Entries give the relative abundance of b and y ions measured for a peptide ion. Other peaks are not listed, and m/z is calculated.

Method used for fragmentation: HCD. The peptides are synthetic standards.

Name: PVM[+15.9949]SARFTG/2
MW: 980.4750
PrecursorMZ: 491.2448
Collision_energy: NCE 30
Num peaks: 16
177.087 3 y2
197.128 46 b2
329.671 3 b6++
344.164 18 b3
393.184 4 y7++
403.205 4 b7++
431.196 1 b4
442.718 10 y8++
453.729 10 b8++
480.257 3 y4
551.294 7 y5
638.326 49 y6
658.334 2 b6
785.361 100 y7
805.403 2 b7
884.429 32 y8

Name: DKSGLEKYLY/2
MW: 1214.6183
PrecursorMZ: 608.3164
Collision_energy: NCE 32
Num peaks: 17
182.081 97 y1
244.129 100 b2
295.165 58 y2
331.161 41 b3
388.183 9 b4
461.237 31 b8++
501.267 19 b5
517.779 55 b9++
550.803 42 y9++
586.324 45 y4
630.309 33 b6
715.366 20 y5
758.404 61 b7
885.472 38 y7
921.468 66 b8
972.504 89 y8
1034.552 42 b9

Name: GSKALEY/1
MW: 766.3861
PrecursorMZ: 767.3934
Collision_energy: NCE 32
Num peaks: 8
182.081 4 y1
273.156 22 b3
311.124 5 y2
344.193 100 b4
424.208 5 y3
457.277 55 b5
586.320 31 b6
623.340 10 y5

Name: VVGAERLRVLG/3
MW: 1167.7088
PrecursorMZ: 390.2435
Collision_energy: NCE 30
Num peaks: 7
189.123 2 y2
199.144 3 b2
357.243 4 y6++
457.283 3 y8++
485.793 100 y9++
535.327 60 y10++
557.377 2 y5

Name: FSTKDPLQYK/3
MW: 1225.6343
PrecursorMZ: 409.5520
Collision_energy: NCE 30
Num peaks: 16
147.113 51 y1
235.108 12 b2
290.142 6 b5++
310.176 36 y2
324.689 13 y5++
438.235 26 y3
446.250 23 y7++
464.250 4 b4
496.774 15 y8++
540.290 42 y9++
551.319 17 y4
579.277 13 b5
648.372 100 y5
676.330 10 b6
763.398 50 y6
891.493 16 y7

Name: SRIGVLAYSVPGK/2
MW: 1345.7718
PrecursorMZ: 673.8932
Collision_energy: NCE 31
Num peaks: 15
147.113 9 y1
204.134 10 y2
301.187 100 y3
349.221 2 b7++
400.255 4 y4
430.753 2 b8++
474.269 2 b9++
487.287 2 y5
626.398 3 b6
650.351 2 y6
697.436 6 b7
860.499 4 b8
947.531 12 b9
1046.599 55 b10
1200.674 2 b12

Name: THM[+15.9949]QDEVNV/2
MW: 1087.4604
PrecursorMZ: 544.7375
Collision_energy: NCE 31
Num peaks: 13
118.086 14 y1
232.129 42 y2
239.114 15 b2
315.121 12 b5++
331.198 1 y3
379.642 13 b6++
386.149 15 b3
429.177 3 b7++
514.208 11 b4
629.235 32 b5
758.277 100 b6
857.346 40 b7
971.389 12 b8

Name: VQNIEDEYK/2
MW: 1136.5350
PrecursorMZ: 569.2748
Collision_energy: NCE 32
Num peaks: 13
147.113 12 y1
228.134 58 b2
310.176 28 y2
342.177 15 b3
398.690 2 y6++
439.219 12 y3
455.261 2 b4
519.741 4 y8++
554.246 25 y4
683.288 41 y5
796.372 22 y6
910.415 100 y7
1038.474 6 y8

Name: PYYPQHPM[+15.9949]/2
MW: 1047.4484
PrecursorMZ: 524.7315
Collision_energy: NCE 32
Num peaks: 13
166.053 9 y1
261.123 100 b2
263.106 56 y2
313.142 4 y5++
394.673 2 y6++
400.165 23 y3
424.187 17 b3
528.224 5 y4
625.276 100 y5
649.298 6 b5
786.357 9 b6
788.340 68 y6
951.403 44 y7

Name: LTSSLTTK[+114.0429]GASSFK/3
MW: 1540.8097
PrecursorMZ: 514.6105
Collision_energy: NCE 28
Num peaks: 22
147.113 17 y1
215.139 51 b2
270.145 13 y5++
294.181 10 y2
381.213 11 y3
389.203 15 b4
419.725 18 y7++
468.245 23 y4
470.248 23 y8++
502.275 4 b9++
520.772 29 y9++
539.282 11 y5
577.314 28 y10++
596.304 100 y6
603.335 4 b6
620.830 21 y11++
664.346 88 y12++
714.870 66 y13++
838.442 26 y7
939.489 41 y8
1040.537 50 y9
1153.621 9 y10

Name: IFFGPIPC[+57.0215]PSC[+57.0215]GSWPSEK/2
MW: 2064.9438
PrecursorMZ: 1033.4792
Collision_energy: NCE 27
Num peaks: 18
147.113 3 y1
261.160 12 b2
460.240 32 y4
465.250 5 b4
562.302 11 b5
646.320 3 y5
675.386 22 b6
696.290 37 y12++
790.373 2 y7
801.358 7 y14++
829.869 13 y15++
903.403 13 y16++
976.937 2 y17++
1134.488 28 y10
1294.519 3 y11
1391.572 100 y12
1601.709 5 y14
1658.730 5 y15

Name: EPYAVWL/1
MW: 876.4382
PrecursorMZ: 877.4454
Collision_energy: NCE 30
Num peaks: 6
227.103 14 b2
318.181 51 y2
390.166 24 b3
461.203 100 b4
560.271 84 b5
746.351 14 b6

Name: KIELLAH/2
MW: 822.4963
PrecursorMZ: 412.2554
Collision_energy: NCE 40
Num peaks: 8
156.077 100 y1
227.114 31 y2
242.186 2 b2
340.198 7 y3
371.229 1 b3
453.282 3 y4
484.313 1 b4
582.325 3 y5